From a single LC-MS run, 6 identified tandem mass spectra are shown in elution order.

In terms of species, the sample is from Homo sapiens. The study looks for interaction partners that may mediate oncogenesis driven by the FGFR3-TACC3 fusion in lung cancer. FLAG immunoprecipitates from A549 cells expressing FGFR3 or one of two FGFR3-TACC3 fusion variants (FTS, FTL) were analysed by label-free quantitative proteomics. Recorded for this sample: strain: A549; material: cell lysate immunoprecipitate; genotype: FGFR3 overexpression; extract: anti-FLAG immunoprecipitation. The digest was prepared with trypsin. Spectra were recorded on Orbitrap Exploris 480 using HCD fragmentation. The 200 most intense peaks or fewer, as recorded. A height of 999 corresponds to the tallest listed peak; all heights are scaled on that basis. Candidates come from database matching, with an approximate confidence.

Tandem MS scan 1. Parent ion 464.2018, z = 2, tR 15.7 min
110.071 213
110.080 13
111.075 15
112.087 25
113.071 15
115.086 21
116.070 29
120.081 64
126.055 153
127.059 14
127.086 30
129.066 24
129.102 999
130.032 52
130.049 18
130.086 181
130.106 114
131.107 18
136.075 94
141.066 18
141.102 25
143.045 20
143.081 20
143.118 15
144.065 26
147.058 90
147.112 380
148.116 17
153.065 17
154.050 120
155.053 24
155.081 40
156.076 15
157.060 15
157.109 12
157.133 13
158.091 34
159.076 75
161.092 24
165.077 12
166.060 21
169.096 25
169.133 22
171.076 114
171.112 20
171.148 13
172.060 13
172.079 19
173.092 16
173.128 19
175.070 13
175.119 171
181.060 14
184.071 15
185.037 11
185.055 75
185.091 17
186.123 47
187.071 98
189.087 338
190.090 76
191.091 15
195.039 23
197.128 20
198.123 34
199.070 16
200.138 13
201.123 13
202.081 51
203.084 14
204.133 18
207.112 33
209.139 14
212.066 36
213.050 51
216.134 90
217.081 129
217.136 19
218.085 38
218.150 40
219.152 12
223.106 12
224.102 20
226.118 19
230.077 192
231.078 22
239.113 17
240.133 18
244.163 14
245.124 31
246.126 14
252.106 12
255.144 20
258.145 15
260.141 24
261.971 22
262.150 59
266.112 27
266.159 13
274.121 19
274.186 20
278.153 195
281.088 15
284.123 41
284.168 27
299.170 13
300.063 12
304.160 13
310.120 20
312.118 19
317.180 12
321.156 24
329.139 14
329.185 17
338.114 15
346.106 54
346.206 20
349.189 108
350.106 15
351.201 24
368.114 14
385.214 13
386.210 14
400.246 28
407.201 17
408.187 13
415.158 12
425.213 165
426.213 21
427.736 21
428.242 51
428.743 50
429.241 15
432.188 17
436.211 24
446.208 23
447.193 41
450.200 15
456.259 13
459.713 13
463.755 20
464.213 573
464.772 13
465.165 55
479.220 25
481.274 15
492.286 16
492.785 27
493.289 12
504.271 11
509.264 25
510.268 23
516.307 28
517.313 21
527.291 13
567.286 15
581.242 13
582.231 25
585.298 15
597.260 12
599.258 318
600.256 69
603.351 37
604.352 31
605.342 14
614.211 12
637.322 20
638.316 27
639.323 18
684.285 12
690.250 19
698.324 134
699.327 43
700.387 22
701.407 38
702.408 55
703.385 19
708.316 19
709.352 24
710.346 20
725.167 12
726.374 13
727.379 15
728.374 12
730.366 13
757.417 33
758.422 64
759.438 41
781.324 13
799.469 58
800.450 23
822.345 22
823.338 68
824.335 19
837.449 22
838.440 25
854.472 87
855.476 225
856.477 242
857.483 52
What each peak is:
175.119,y1 +R
262.150,y2 +S
425.213,y3 +Y
599.258,y4 +C[+71.0371]
698.324,y5 +V
230.077,b2 +DN
157.109,y1-H2O
158.091,y1-NH3
245.124,y2-NH3
407.201,y3-H2O
408.187,y3-NH3
581.242,y4-H2O
582.231,y4-NH3
212.066,b2-H2O
213.050,b2-NH3
312.118,b3-NH3
202.081,a2
112.087,imm(R-NH3)
136.075,imm(Y)
203.084,a2 iso1
231.078,b2 iso1
426.213,y3 iso1
600.256,y4 iso1
699.327,y5 iso1
Candidate: DNVC[+71.0371]YSR [90%]
Measured neutral mass: 926.389 Da

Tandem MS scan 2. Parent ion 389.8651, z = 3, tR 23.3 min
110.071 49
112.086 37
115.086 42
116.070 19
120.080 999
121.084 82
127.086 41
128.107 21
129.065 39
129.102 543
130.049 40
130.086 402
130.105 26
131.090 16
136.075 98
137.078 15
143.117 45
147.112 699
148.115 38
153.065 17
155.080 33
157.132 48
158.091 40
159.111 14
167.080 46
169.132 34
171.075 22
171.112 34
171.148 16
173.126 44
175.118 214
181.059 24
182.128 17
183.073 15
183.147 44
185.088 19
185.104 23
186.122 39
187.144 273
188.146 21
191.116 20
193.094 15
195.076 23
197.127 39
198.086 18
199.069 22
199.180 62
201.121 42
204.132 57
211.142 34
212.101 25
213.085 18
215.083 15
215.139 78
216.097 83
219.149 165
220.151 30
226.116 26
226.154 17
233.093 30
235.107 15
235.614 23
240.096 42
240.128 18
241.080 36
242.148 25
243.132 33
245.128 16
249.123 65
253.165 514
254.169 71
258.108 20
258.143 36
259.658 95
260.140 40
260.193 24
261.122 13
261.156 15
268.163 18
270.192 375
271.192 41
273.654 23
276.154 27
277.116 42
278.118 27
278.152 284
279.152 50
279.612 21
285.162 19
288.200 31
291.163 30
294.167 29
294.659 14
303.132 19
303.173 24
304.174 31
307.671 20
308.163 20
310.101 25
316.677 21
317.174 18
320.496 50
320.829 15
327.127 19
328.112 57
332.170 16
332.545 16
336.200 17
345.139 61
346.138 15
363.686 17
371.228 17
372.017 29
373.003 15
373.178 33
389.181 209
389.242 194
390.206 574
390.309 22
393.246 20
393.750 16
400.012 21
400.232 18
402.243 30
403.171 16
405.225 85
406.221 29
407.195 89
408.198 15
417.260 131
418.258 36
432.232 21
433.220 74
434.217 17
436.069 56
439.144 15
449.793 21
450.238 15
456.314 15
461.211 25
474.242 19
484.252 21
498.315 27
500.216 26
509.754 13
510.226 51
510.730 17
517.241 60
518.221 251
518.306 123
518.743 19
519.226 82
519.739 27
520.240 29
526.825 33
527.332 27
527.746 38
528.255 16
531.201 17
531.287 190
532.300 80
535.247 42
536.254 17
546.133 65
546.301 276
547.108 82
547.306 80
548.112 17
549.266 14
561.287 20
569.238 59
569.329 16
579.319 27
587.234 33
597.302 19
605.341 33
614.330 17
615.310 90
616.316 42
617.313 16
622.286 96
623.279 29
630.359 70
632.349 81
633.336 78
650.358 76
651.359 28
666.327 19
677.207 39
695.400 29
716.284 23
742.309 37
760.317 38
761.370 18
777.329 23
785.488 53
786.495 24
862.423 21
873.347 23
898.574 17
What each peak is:
147.112,y1 +K
278.152,y2 +M
407.195,y3 +E
535.247,y4 +Q
622.286,y5 +S
527.746,y8++ +RFE
270.192,b2 +LR
417.260,b3 +F
546.301,b4 +E
273.654,b4++
633.336,b5 +S
317.174,b5++
129.102,y1-H2O
130.086,y1-NH3
260.140,y2-H2O
261.122,y2-NH3
517.241,y4-H2O
518.221,y4-NH3
303.132,y5-NH3++
518.743,y8-H2O++
253.165,b2-NH3
127.086,b2-NH3++
400.232,b3-NH3
308.163,b5-H2O++
518.306,a4
605.341,a5
198.086,internal SQ-H2O
216.097,internal SQ
240.096,internal QE-H2O
249.123,internal FE-CO
258.108,internal QE
277.116,internal FE
304.174,internal RF
327.127,internal ESQ-H2O
345.139,internal ESQ
433.220,internal RFE
112.086,imm(R-NH3)
120.080,imm(F)
121.084,imm(F) iso1
130.105,y1-H2O iso1
131.090,y1-NH3 iso1
148.115,y1 iso1
254.169,b2-NH3 iso1
271.192,b2 iso1
408.198,y3 iso1
519.226,y4-NH3 iso1
536.254,y4 iso1
547.306,b4 iso1
Candidate: LRFESQEMK [99%]
Monoisotopic mass: 1166.5754 Da
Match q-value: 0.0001
Measured neutral mass: 1166.573 Da

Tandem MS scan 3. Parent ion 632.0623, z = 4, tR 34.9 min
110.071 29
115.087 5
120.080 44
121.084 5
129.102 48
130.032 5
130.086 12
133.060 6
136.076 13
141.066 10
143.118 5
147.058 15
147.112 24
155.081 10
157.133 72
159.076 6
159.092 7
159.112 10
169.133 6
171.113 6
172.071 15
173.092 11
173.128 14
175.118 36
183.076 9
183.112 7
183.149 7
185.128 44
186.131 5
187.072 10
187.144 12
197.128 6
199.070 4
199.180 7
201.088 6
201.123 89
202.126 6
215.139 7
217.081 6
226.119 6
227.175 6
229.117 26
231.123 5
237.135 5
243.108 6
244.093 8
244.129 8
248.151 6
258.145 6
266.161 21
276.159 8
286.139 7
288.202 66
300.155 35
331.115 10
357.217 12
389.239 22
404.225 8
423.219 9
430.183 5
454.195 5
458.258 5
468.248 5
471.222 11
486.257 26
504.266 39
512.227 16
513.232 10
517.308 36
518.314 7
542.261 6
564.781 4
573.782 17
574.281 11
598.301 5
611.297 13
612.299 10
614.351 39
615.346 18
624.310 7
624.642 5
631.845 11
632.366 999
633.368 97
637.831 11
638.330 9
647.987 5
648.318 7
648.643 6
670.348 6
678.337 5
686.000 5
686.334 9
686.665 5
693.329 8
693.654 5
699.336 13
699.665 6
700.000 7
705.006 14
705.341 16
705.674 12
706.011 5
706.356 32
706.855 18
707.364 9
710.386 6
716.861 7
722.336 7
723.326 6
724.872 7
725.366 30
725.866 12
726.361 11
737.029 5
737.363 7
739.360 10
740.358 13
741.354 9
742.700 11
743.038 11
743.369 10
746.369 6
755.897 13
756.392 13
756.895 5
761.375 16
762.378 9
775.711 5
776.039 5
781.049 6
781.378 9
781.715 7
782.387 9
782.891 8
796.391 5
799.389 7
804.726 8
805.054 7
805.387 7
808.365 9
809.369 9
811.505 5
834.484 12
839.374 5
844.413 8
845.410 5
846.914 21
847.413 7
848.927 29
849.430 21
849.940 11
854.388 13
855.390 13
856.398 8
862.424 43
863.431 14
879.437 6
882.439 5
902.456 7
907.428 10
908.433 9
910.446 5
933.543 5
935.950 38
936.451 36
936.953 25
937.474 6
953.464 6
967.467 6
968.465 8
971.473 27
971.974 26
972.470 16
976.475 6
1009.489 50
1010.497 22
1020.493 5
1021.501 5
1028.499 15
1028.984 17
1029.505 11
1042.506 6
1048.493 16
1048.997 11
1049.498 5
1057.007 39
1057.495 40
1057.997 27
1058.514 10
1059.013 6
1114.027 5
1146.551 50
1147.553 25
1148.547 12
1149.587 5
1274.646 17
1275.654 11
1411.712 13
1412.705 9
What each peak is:
175.118,y1 +R
404.225,y3 +QT
517.308,y4 +I
761.375,y6 +ED
862.424,y7 +T
1009.489,y8 +F
1146.551,y9 +H
573.782,y9++
1274.646,y10 +K
637.831,y10++
1411.712,y11 +H
706.356,y11++
755.897,y12++ +V
504.266,y12+++
848.927,y13++ +W
935.950,y14++ +C[+71.0371]
624.310,y14+++
971.473,y15++ +A
647.987,y15+++
1028.499,y16++ +N
686.000,y16+++
1057.007,y17++ +G
705.006,y17+++
742.700,y18+++ +L
781.049,y19+++ +D
804.726,y20+++ +A
185.128,b2 +IA
300.155,b3 +D
844.413,y7-H2O
564.781,y9-H2O++
1048.493,y17-NH3++
157.133,a2
143.118,internal LG-CO
159.076,internal AD-CO
171.113,internal LG
172.071,internal GN
187.072,internal AD
201.123,internal DL-CO
229.117,internal DL
237.135,internal VH
243.108,internal GNA
266.161,internal HK
286.139,internal DLG
110.071,imm(H)
120.080,imm(F)
159.092,imm(W)
121.084,imm(F) iso1
186.131,b2 iso1
202.126,internal DL-CO iso1
518.314,y4 iso1
574.281,y9++ iso1
624.642,y14+++ iso1
638.330,y10++ iso1
648.318,y15+++ iso1
686.334,y16+++ iso1
686.665,y16+++ iso2
705.341,y17+++ iso1
705.674,y17+++ iso2
706.011,y17+++ iso3
706.855,y11++ iso1
707.364,y11++ iso2
743.038,y18+++ iso1
743.369,y18+++ iso2
762.378,y6 iso1
781.378,y19+++ iso1
781.715,y19+++ iso2
805.054,y20+++ iso1
805.387,y20+++ iso2
845.410,y7-H2O iso1
849.430,y13++ iso1
863.431,y7 iso1
936.451,y14++ iso1
936.953,y14++ iso2
971.974,y15++ iso1
972.470,y15++ iso2
1010.497,y8 iso1
1048.997,y17-NH3++ iso1
1049.498,y17-NH3++ iso2
1147.553,y9 iso1
1148.547,y9 iso2
1275.654,y10 iso1
1412.705,y11 iso1
Candidate: IADLGNAC[+71.0371]WVHKHFTEDIQTR [90%]
Measured neutral mass: 2524.220 Da

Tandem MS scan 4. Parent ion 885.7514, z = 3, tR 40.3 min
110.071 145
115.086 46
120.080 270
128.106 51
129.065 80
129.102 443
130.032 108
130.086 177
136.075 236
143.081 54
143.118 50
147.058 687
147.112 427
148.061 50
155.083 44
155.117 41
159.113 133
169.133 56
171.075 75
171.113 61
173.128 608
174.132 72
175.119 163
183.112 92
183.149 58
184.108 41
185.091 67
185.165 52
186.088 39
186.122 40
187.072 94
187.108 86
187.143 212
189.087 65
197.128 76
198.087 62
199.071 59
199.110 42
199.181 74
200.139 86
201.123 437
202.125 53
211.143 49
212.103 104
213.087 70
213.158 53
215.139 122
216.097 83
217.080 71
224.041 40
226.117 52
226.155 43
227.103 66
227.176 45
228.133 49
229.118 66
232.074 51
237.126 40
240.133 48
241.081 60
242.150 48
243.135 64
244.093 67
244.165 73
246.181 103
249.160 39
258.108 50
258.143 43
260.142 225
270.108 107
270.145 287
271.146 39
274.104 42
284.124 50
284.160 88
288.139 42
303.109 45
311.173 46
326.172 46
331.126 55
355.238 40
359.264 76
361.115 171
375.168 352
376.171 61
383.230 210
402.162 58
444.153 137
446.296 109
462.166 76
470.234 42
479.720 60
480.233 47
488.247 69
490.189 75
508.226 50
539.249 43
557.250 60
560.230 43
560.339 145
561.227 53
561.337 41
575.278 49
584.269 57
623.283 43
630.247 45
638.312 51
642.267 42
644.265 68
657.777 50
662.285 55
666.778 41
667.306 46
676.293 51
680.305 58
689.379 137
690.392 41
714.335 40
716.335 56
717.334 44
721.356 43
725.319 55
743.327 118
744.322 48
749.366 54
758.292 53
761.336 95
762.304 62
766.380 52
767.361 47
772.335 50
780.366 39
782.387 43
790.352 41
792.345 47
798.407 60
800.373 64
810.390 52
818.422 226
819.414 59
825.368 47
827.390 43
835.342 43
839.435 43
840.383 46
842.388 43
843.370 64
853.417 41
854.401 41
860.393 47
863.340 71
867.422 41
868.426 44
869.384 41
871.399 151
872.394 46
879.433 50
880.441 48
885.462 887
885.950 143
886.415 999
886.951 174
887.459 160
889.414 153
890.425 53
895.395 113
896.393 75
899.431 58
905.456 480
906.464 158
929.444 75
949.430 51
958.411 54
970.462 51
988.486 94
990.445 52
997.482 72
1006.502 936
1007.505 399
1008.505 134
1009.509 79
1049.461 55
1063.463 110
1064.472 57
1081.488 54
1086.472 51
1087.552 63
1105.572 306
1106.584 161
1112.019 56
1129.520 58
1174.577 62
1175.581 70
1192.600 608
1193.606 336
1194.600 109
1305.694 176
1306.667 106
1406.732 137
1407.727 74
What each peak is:
147.112,y1 +K
246.181,y2 +V
359.264,y3 +L
446.296,y4 +S
560.339,y5 +N
689.379,y6 +E
818.422,y7 +E
905.456,y8 +S
1006.502,y9 +T
1105.572,y10 +V
1192.600,y11 +S
1305.694,y12 +L
1406.732,y13 +T
201.123,b2 +TV
375.168,b3 +C[+71.0371]
488.247,b4 +I
575.278,b5 +S
889.414,b9
129.102,y1-H2O
130.086,y1-NH3
215.139,y4-NH3++
988.486,y9-H2O
1087.552,y10-H2O
1175.581,y11-NH3
183.112,b2-H2O
871.399,b9-H2O
173.128,a2
129.065,internal AG
159.113,internal SV-CO
171.075,internal TS-H2O
185.165,internal LV-CO
187.072,internal DA
187.108,internal SV
189.087,internal TS
199.071,internal SE-H2O
213.158,internal LV
216.097,internal EN-CO
217.080,internal SE
232.074,internal C[+71.0371]G
244.093,internal EN
260.142,internal C[+71.0371]I-CO
274.104,internal SDA
288.139,internal C[+71.0371]I
303.109,internal GAC[+71.0371]
331.126,internal ENS
361.115,internal C[+71.0371]GE
462.166,internal C[+71.0371]GET
174.132,a2 iso1
202.125,b2 iso1
376.171,b3 iso1
890.425,b9 iso1
906.464,y8 iso1
1007.505,y9 iso1
1008.505,y9 iso2
1009.509,y9 iso3
1106.584,y10 iso1
1193.606,y11 iso1
1194.600,y11 iso2
1407.727,y13 iso1
Candidate: TVC[+71.0371]ISDAGAC[+71.0371]GETLSVTSEENSLVK [90%]
Measured neutral mass: 2654.232 Da

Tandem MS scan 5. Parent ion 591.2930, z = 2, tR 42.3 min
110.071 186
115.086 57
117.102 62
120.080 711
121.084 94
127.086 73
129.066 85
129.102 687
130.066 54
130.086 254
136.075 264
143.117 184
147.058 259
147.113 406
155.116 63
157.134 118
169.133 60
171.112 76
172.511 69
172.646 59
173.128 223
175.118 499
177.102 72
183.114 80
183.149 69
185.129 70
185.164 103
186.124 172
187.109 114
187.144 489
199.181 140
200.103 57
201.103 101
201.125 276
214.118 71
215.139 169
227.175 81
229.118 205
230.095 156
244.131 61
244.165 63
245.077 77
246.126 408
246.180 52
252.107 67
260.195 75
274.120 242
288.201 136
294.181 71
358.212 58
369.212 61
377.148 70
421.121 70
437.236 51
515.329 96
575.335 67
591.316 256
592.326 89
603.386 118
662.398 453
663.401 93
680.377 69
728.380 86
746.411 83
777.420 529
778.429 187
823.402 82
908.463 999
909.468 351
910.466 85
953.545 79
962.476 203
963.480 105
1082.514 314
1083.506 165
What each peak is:
175.118,y1 +R
288.201,y2 +I
515.329,y4 +NI
662.398,y5 +F
777.420,y6 +D
908.463,y7 +M
1082.514,y8 +C[+71.0371]
274.120,b2 +VC[+71.0371]
246.126,a2
377.148,internal DFN
421.121,internal C[+71.0371]MD
120.080,imm(F)
121.084,imm(F) iso1
663.401,y5 iso1
778.429,y6 iso1
909.468,y7 iso1
910.466,y7 iso2
Candidate: VC[+71.0371]MDFNIIR [90%]
Measured neutral mass: 1180.571 Da

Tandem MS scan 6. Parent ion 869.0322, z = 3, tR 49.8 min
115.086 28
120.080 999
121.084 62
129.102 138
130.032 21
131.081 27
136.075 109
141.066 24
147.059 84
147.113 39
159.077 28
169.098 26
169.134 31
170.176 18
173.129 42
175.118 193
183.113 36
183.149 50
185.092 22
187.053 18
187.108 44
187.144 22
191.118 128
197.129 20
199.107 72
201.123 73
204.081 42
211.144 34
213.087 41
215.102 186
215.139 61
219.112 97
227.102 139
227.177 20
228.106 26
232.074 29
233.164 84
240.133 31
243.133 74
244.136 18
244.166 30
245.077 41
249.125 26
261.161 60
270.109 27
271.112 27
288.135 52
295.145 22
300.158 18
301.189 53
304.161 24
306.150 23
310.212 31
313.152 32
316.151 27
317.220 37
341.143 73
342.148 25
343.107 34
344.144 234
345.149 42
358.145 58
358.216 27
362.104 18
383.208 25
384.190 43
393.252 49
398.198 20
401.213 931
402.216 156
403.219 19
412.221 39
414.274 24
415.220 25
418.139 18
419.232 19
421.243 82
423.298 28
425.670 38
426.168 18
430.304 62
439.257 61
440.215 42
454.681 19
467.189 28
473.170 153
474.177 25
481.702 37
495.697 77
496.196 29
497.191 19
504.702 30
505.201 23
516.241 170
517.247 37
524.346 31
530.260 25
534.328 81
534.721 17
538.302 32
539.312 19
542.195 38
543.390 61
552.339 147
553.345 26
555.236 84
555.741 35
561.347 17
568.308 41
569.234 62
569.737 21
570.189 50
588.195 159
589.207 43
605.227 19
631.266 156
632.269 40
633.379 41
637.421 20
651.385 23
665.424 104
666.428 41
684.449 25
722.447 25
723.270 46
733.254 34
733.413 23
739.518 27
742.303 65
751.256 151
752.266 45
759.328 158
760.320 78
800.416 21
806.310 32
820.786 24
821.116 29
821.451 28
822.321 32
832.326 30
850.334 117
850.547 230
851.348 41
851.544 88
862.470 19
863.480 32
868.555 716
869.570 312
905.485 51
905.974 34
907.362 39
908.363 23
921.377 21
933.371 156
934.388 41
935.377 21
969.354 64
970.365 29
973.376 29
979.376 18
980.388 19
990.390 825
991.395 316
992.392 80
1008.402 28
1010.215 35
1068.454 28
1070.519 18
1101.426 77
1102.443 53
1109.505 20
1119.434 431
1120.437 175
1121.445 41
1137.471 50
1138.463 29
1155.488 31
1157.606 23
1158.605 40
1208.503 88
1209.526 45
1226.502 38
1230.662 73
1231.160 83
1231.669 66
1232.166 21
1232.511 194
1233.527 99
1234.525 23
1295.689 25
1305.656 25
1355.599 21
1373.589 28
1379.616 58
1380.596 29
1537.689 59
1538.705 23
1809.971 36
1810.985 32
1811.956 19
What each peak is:
175.118,y1 +R
304.161,y2 +E
401.213,y3 +P
516.241,y4 +D
631.266,y5 +D
759.328,y6 +Q
933.371,y7 +C[+71.0371]
467.189,y7++
990.390,y8 +G
495.697,y8++
1119.434,y9 +E
1232.511,y10 +L
219.112,b2 +FA
806.310,b7
969.354,b8 +Y
1226.502,b11 +VGT
383.208,y3-H2O
384.190,y3-NH3
742.303,y6-NH3
973.376,y8-NH3
1101.426,y9-H2O
760.320,y13-H2O++
1208.503,b11-H2O
191.118,a2
131.081,internal GT-CO
141.066,internal GT-H2O
159.077,internal GT
169.098,internal AP
185.092,internal DP-CO
199.107,internal PE-CO
204.081,internal GC[+71.0371]-CO
213.087,internal DP
215.139,internal LE-CO
227.102,internal PE
232.074,internal GC[+71.0371]
233.164,internal FL-CO
243.133,internal LE
249.125,internal TF
261.161,internal FL
418.139,internal C[+71.0371]QD
473.170,internal PEMD
588.195,internal PEMDD
751.256,internal PEMDDY
120.080,imm(F)
136.075,imm(Y)
121.084,imm(F) iso1
228.106,internal PE iso1
244.136,internal LE iso1
402.216,y3 iso1
403.219,y3 iso2
474.177,internal PEMD iso1
496.196,y8++ iso1
517.247,y4 iso1
632.269,y5 iso1
970.365,b8 iso1
991.395,y8 iso1
992.392,y8 iso2
1120.437,y9 iso1
1121.445,y9 iso2
Candidate: FAPEMDDYVGTFLEGC[+71.0371]QDDPER [90%]
Measured neutral mass: 2604.075 Da